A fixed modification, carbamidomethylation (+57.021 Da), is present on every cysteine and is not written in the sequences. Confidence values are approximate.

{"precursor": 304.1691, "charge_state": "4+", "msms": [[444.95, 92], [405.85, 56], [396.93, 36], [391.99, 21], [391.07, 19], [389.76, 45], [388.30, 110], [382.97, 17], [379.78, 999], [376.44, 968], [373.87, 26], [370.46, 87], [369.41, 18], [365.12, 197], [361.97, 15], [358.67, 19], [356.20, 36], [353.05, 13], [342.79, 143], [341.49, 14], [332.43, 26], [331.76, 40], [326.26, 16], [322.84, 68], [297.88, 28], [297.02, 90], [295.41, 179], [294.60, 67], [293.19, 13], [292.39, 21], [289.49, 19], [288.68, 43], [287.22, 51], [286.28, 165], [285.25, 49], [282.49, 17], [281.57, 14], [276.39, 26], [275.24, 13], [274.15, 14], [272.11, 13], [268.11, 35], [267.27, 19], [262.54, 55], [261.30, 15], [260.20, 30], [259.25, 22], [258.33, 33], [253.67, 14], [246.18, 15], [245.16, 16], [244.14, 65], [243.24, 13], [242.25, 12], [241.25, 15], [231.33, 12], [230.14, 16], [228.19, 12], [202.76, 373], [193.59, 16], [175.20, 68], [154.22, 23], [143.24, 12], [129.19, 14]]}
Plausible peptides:
1. STHLLEETKR | 0.99
Modified residues: none | Calculated monoisotopic mass: 1212.6463 Da | Matched intensity: 42% | Bonds covered: 6 of 9 | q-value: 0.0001 | Neutral mass: 1212.647 Da
Labelled peaks:
175.20 → y1
202.76 → y3^2
286.28 → y2-NH3
297.02 → y7^3
342.79 → y8^3
376.44 → y9^3
388.30 → y6^2
444.95 → y7^2

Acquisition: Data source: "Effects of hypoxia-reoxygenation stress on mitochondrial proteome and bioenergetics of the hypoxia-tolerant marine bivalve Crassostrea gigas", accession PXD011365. Sample organism: Magallana gigas. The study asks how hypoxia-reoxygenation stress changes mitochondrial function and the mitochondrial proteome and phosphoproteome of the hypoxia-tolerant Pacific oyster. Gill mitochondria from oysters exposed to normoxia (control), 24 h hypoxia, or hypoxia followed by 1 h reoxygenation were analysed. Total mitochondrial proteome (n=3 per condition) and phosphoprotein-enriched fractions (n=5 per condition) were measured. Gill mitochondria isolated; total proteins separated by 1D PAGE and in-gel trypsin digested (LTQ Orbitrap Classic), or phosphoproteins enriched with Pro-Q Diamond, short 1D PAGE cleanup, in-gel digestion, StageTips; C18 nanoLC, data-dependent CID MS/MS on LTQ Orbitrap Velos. The digest was prepared with trypsin. Fragment masses are of low resolution, good to about 0.5 m/z.